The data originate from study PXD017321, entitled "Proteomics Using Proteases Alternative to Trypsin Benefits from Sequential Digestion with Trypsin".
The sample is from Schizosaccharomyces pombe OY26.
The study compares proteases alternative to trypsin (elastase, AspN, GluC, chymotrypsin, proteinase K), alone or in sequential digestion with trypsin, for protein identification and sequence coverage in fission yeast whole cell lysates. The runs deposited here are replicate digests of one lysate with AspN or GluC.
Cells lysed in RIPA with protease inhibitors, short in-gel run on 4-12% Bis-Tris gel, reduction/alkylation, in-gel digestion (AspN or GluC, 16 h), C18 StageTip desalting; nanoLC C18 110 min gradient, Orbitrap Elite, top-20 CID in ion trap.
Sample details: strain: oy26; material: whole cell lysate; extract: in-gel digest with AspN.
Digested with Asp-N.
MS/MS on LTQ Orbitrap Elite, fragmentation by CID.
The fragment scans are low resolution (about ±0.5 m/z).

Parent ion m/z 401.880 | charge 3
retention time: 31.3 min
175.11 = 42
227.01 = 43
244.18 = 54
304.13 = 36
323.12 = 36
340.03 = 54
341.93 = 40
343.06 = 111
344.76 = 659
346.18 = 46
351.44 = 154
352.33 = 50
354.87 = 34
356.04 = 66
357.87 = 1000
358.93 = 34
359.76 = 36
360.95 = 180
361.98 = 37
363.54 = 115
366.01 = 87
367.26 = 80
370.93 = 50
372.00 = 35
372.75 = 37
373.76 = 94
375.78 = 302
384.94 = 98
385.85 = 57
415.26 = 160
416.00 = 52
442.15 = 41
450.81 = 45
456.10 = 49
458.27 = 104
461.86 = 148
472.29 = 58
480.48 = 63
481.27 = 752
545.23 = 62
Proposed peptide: DQMKRIQER
ID confidence: confident, 99%
Alternatives: none in contention
Formula: C48H86N18O16S
Calculated mass: 1202.6190 Da
Matched intensity: 25%
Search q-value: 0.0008
Species: Schizosaccharomyces pombe
Observed mass: 1202.618 Da
Stretches of unproven order: M3-K4, R5-Q7
Ions assigned: [(175.11, "y1"), (304.13, "y2"), (351.44, "y5^2+"), (481.27, "y7^2+"), (363.54, "y8^3+"), (244.18, "b2"), (415.26, "y6^2+ or y3-17")]